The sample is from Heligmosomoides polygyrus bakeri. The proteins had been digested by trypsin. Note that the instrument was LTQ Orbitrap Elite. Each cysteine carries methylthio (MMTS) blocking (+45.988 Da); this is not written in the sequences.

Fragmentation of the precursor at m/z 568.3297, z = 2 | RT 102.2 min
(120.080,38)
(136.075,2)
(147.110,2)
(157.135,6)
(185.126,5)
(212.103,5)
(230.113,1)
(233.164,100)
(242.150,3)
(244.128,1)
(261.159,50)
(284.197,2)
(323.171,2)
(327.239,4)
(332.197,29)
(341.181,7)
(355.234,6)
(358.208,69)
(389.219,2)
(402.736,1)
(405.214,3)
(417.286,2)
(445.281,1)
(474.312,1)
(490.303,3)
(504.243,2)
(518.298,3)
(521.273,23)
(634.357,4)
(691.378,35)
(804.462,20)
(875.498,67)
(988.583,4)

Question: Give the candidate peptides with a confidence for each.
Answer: FIALGIYPNK
Probability correct: 99%

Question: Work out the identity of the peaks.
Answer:
imm. F	120.080
imm. Y	136.075
y1	147.110
int. PN	212.103
a2	233.164
int. ALG	242.150
y2-17	244.128
b2	261.159
int. LGI	284.197
b3	332.197
y3-17	341.181
int. IALG	355.234
y3	358.208
y7(2+)	402.736
a4	417.286
b4	445.281
y4-17	504.243
y4	521.273
y5	634.357
y6	691.378
y7	804.462
b8	875.498
y9	988.583